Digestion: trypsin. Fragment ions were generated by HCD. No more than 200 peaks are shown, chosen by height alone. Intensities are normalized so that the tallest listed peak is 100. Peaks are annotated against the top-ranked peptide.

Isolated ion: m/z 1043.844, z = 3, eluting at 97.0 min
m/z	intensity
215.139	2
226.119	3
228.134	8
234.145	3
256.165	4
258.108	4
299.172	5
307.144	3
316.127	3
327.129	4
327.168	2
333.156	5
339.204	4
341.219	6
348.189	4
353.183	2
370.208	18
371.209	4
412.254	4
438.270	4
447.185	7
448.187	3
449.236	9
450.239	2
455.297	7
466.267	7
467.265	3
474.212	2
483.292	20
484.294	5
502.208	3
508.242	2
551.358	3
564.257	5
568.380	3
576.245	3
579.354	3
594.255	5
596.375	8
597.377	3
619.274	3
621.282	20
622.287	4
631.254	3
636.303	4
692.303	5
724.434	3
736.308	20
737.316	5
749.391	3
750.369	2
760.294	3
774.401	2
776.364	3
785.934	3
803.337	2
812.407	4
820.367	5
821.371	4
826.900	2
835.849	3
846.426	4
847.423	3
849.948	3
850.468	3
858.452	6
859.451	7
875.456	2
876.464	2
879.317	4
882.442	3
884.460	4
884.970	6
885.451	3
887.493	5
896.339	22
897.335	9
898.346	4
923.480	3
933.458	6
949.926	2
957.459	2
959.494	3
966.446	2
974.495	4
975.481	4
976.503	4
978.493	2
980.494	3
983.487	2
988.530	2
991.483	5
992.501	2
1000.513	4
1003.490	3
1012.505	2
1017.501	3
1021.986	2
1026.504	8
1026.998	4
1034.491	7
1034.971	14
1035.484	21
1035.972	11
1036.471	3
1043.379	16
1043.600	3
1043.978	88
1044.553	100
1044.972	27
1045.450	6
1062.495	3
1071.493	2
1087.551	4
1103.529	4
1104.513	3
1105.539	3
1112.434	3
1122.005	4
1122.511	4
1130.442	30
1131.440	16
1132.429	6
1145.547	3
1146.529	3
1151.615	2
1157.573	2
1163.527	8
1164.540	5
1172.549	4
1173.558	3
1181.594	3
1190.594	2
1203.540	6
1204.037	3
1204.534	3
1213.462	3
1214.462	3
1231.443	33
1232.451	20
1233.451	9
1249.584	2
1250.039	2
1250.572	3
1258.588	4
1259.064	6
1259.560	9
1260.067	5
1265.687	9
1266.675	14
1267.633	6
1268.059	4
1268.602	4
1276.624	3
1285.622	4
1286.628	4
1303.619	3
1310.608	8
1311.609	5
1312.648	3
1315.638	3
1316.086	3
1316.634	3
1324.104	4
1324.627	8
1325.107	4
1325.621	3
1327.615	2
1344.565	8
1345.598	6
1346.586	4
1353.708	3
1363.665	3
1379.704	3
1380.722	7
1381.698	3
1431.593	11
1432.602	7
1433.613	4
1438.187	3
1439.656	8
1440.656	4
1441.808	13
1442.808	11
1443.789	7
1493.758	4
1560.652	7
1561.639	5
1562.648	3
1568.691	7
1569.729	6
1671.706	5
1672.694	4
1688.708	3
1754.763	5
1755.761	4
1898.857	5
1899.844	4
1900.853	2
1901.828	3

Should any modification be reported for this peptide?
Yes, namely carbamidomethylation on C21 and deamidation on N22.

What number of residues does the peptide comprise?
Its length is 28 residues.

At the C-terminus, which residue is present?
Lysine, written K.

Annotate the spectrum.
LT internal	215.139
IN internal	228.134
y2	234.145
b3	256.165
QE internal	258.108
AIN internal	299.172
PIQ internal	339.204
INL internal	341.219
y3	348.189
b4-NH3	353.183
b4	370.208
b4 isotope	371.209
AINL internal	412.254
y4	449.236
y4 isotope	450.239
a5	455.297
b5-NH3	466.267
b5	483.292
b5 isotope	484.294
YTKD internal	508.242
y5	564.257
a6	568.380
b6-NH3	579.354
b6	596.375
b6 isotope	597.377
y6	621.282
y6 isotope	622.287
b7	724.434
y7	736.308
y7 isotope	737.316
y15-H2O(2+)	835.849
b15(2+)	849.948
y8-NH3	879.317
b16-H2O(2+)	884.460
b16-NH3(2+)	884.970
b8	887.493
y8	896.339
y8 isotope	897.335
y17(2+)	949.926
b9	988.530
y19-H2O(2+)	1062.495
y19(2+)	1071.493
y10-H2O	1112.434
y20(2+)	1122.005
y20(2+) isotope	1122.511
y10	1130.442
y10 isotope	1131.440
y21(2+)	1203.540
y21(2+) isotope	1204.037
y21(2+) 2nd isotope	1204.534
y11-H2O	1213.462
y11-NH3	1214.462
y22-NH3(2+)	1259.064
y22-NH3(2+) isotope	1259.560
y22-NH3(2+) 2nd isotope	1260.067
y23(2+)	1324.104
y12	1344.565
y13	1431.593
y13 isotope	1432.602
y13 2nd isotope	1433.613
b26-H2O(2+)	1439.656
b13	1441.808
b13 isotope	1442.808
y14	1560.652
y15	1688.708
y17	1898.857

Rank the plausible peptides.
AAINLIQYTKDPIQESLTSFC[+57.0215]N[+0.9840]GDTNSK
Estimated probability: 0.99

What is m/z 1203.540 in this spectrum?
That's y21(2+) at m/z 1203.540, in other words the last 21 residues (YTKDPIQESLTSFCNGDTNSK), charge 2+.